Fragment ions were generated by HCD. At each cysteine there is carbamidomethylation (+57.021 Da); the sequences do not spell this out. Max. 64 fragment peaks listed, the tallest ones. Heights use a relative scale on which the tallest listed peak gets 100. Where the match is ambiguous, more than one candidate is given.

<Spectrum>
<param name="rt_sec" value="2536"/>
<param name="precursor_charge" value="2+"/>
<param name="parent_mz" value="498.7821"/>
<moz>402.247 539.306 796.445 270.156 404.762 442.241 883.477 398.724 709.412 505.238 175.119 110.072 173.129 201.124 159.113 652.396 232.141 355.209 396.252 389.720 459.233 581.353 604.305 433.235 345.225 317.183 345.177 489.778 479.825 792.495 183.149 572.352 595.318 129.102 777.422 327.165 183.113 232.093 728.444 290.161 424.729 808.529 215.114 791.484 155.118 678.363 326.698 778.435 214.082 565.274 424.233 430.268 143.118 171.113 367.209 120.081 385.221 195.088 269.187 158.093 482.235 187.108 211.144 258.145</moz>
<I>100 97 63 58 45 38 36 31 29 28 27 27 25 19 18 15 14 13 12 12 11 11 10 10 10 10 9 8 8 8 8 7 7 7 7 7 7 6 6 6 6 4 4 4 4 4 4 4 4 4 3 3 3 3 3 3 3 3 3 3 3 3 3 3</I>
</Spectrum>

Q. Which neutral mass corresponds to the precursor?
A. Multiplying (m/z − 1.00728) by 2 gives a neutral mass of 995.550 Da.

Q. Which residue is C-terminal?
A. Arginine (R)

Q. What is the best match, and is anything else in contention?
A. LSSGLHGLGR
How sure: very strong
Competing matches: nothing close

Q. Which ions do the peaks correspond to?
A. {"175.119": "y1", "232.141": "y2", "345.225": "y3", "402.247": "y4", "539.306": "y5", "270.156": "y5^2", "652.396": "y6", "326.698": "y6^2", "709.412": "y7", "355.209": "y7^2", "796.445": "y8", "398.724": "y8^2", "883.477": "y9", "442.241": "y9^2", "201.124": "b2", "345.177": "b4", "595.318": "b6", "158.093": "y1-NH3", "215.114": "y2-NH3", "385.221": "y4-NH3", "778.435": "y8-H2O", "389.720": "y8-H2O^2", "433.235": "y9-H2O^2", "183.113": "b2-H2O", "327.165": "b4-H2O", "173.129": "a2", "317.183": "a4", "489.778": "parent-H2O^2", "143.118": "internal GL-CO", "171.113": "internal GL", "195.088": "internal HG", "214.082": "internal SSG-H2O", "232.093": "internal SSG", "258.145": "internal SGL", "110.072": "imm(H)"}